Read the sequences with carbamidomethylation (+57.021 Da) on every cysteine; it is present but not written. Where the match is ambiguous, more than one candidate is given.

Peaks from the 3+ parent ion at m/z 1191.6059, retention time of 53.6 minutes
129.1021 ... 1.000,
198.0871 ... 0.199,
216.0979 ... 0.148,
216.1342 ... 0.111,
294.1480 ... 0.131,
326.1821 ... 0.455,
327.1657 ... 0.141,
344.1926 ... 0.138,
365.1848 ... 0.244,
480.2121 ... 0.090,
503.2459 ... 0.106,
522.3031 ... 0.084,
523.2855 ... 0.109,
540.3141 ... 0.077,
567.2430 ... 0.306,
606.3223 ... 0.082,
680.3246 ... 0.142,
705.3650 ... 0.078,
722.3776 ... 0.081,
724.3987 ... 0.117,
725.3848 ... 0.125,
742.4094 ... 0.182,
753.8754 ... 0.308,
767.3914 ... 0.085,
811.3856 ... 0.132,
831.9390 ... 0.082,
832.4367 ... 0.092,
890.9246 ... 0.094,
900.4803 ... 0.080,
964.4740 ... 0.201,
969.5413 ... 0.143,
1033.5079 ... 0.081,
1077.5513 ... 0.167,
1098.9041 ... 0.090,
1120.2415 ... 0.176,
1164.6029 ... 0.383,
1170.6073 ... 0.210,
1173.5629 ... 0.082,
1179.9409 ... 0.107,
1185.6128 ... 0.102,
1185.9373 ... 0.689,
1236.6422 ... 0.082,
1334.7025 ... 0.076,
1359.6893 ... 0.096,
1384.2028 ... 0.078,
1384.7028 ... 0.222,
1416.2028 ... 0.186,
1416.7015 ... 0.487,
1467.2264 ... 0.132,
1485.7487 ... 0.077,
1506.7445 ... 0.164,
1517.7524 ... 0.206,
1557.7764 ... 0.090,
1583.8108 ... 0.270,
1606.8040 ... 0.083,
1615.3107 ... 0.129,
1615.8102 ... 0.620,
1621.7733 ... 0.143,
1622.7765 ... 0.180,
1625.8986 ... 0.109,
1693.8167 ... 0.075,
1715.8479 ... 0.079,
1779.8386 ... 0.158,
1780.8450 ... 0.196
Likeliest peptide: QSKPVTTPEEIAQVATISAN[+0.9840]GDKEIGNIISDAM[+15.9949]K
Reliability: strong
Molecular formula: C151H254N40O57S | Monoisotopic mass: 3571.7927 Da | Mass error: +0.9 ppm | From protein: 60 kDa heat shock protein, mitochondrial (HSPD1, P10809) | Residues: 158-191 | Taxon: Homo sapiens | Residues whose order the peaks leave open: Q1-S2, P4-V5, P8-Q13, V14-I17, S18-A19, G21-D22, K23-E24, G26-I28, M33-K34
Explained peaks:
y2 +M[+15.9949]K 294.1480
y3 +A 365.1848
y4 +D 480.2121
y5 +S 567.2430
y6 +I 680.3246
y9 +GNI 964.4740
y10 +I 1077.5513
y12 +KE 1334.7025
y14 +GD 1506.7445
y14^2+ 753.8754
y15 +N[+0.9840] 1621.7733
y15^2+ 811.3856
y17 +SA 1779.8386
y27^2+ 1416.2028
y31^2+ 1615.3107
b2 +QS 216.0979
b3 +K 344.1926
b5 +PV 540.3141
b7 +TT 742.4094
b13^2+ 705.3650
y1-18 129.1021
y5-64 503.2459
y9-64 900.4803
y17-64 1715.8479
y27-64^2+ 1384.2028
y30-18^2+ 1557.7764
y31-17^2+ 1606.8040
b2-18 198.0871
b3-18 326.1821
b3-17 327.1657
b5-18 522.3031
b5-17 523.2855
b7-18 724.3987
b7-17 725.3848
b16-18^2+ 831.9390
b16-17^2+ 832.4367
prec-17^3+ 1185.9373
internal-SK 216.1342
y27-64^2+ iso1 1384.7028
y27^2+ iso1 1416.7015
y15 iso1 1622.7765
y17 iso1 1780.8450

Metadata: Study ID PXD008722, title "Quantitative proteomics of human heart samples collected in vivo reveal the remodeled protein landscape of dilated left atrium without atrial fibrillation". The material is from Homo sapiens. Experimental condition: material: right atrium biopsy; clinical group: mitral valve regurgitation; fraction: 10. Peptides were produced with trypsin as the protease. Spectra were acquired by HCD fragmentation; the instrument was Q Exactive.